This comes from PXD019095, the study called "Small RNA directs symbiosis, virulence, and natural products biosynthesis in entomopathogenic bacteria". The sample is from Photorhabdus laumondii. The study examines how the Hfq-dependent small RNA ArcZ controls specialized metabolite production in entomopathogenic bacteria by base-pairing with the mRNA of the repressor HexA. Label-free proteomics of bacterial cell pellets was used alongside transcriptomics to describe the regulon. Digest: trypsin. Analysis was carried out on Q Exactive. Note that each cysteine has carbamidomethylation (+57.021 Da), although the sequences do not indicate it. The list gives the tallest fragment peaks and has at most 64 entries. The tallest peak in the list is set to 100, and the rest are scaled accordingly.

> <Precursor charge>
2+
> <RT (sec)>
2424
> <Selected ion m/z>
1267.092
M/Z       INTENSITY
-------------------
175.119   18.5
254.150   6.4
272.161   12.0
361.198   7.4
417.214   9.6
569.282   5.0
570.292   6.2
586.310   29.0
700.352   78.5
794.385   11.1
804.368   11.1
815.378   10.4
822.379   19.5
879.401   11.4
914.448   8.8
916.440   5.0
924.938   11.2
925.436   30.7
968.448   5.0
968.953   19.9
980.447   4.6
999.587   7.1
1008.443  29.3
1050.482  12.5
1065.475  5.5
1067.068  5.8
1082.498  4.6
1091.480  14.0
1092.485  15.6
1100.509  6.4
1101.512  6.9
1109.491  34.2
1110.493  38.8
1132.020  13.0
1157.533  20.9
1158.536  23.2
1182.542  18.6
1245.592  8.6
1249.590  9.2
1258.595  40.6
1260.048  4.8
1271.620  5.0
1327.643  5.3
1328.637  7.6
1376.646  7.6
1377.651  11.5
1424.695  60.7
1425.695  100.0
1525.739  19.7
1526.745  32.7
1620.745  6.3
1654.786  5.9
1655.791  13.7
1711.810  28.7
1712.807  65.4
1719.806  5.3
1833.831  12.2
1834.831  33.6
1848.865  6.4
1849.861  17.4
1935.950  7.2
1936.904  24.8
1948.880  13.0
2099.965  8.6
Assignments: 1425.70: y13 iso1, 700.35: y5, 1424.70: y13, 1110.49: b10 iso1, 1109.49: b10, 1526.75: y14 iso1, 1008.44: b9, 586.31: y4, 1711.81: y16, 1158.54: y10 iso1, 1157.53: y10, 1525.74: y14, 822.38: b7, 175.12: y1, 1092.49: b10-H2O iso1, 1091.48: b10-H2O, 1833.83: b18, 272.16: b3, 1377.65: b13 iso1, 879.40: b8, 924.94: y17^2, 804.37: b7-H2O, 794.39: a7, 815.38: y6, 417.21: b4-H2O, 914.45: y7, 1328.64: y12 iso1, 1376.65: b13, 361.20: y2, 1101.51: y9 iso1, 1100.51: y9, 254.15: b3-H2O, 1848.87: y17, 1654.79: y15, 1327.64: y12, 968.45: y18^2, 569.28: y4-NH3, 1082.50: y9-H2O, 980.45: a9
Ranking: {"GITYYSHGETPGLGGEVDNPQWR": 0.99}
Mods: none; Calculated mass: 2532.1670 Da; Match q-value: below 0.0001; Source protein: Na(+)-translocating NADH-quinone reductase subunit C (nqrC, A0A6L9JL20); Protein positions: 170-192; Species: Photorhabdus laumondii; Measured neutral mass: 2532.169 Da; Order not fixed by the main ion series: G1-T3, G12-L13, G15-E16, P20-Q21